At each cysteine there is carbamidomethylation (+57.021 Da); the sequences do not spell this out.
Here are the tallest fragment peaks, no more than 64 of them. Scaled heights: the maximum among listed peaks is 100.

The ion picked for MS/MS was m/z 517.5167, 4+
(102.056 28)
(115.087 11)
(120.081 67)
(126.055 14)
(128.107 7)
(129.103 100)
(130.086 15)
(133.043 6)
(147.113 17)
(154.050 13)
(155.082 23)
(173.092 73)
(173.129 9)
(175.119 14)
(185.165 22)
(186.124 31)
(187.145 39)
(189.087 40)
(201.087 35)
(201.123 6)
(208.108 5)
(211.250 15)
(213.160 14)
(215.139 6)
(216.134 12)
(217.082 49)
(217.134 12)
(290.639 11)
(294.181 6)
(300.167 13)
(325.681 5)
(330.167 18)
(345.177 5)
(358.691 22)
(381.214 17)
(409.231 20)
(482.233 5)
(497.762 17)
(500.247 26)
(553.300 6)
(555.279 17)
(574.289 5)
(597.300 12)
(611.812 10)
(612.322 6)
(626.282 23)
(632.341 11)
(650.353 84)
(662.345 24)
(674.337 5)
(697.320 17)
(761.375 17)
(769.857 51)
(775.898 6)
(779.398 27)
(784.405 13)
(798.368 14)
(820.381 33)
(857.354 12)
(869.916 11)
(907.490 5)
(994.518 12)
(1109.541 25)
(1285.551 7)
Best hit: AEGKNPFTLDSKEPTASFK (prob. 0.99)
Mods: none
Monoisotopic mass: 2066.0320 Da
Mass error: +2.7 ppm
Explained intensity: 61%
Measured neutral mass: 2066.038 Da
Order not fixed by the main ion series: A1-E2, G3-N5, T8-L9, T15-A16
Labelled peaks:
| m/z | ion |
|---|---|
| 147.113 | y1 |
| 294.181 | y2 |
| 381.214 | y3 |
| 553.300 | y5 |
| 650.353 | y6 |
| 325.681 | y6++ |
| 779.398 | y7 |
| 907.490 | y8 |
| 994.518 | y9 |
| 497.762 | y9++ |
| 1109.541 | y10 |
| 555.279 | y10++ |
| 662.345 | y12++ |
| 784.405 | y14++ |
| 201.087 | b2 |
| 500.247 | b5 |
| 597.300 | b6 |
| 129.103 | y1-H2O |
| 130.086 | y1-NH3 |
| 632.341 | y6-H2O |
| 761.375 | y7-H2O |
| 775.898 | y14-NH3++ |
| 482.233 | b5-H2O |
| 290.639 | b6-NH3++ |
| 173.092 | a2 |
| 186.124 | internal GK |
| 187.145 | internal TL-CO |
| 215.139 | internal TL |
| 216.134 | internal SK |
| 300.167 | internal GKN |
| 345.177 | internal SKE |
| 574.289 | internal PFTLD |
| 102.056 | imm(E) |
| 120.081 | imm(F) |
Probable co-eluting peptide: SELVTPRPPSFCAGCPHR (4+, m/z 517.75): y1 175.119, b2 217.082, b3 330.167, y3 409.231, y5 626.282, y6 697.320, y7 857.354, y11 1285.551

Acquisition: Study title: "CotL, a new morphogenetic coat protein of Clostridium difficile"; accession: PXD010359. Species of origin: Clostridioides difficile 630. Experimental condition: strain: 630; material: spores; extract: total spore proteins, urea 8 M. The sample was digested using trypsin. Recorded with HCD fragmentation (instrument: Q Exactive HF).